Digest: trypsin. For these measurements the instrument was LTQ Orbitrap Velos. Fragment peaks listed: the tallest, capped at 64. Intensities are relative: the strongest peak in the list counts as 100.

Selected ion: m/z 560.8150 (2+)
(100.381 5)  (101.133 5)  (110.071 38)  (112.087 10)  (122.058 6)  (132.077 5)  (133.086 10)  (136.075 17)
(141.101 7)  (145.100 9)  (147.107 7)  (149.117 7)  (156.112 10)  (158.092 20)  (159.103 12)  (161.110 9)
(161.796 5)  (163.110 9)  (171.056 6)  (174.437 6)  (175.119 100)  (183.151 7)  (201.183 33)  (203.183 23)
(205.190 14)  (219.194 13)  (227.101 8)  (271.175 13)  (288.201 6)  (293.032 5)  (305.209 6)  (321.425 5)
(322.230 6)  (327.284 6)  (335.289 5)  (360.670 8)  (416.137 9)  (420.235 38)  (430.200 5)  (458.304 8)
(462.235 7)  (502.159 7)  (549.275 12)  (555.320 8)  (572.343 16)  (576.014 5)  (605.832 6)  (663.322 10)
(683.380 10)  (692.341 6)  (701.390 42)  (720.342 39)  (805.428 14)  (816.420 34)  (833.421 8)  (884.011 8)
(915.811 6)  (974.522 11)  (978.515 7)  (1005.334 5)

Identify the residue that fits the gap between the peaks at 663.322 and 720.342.
Here the gap is 57.020, a match for glycine (G) with its residue mass of 57.021.

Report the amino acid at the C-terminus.
It is arginine (R).

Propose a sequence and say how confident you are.
(+304.21)-DENGLLR
Confidence: 0.95

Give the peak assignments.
{"immonium R-NH3": 112.087, "y1-NH3": 158.092, "y1": 175.119, "y2-NH3": 271.175, "y2": 288.201, "tag ion": 305.209, "b1": 420.235, "y4": 458.304, "b2": 549.275, "y5-NH3": 555.320, "y5": 572.343, "b3": 663.322, "y6-H2O": 683.380, "a4": 692.341, "y6": 701.390, "b4": 720.342, "a5": 805.428, "b5": 833.421}

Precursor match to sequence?
Theory gives m/z 560.8168; the error is then -3.2 ppm.

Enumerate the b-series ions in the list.
b1, b2, b3, b4 and b5.

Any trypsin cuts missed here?
None were missed.

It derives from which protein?
ADP/ATP translocase (PTTT1_LOCUS19544, A0A8J9X2W8), residues 205 to 211 (not unique: other genes encoding it, 1).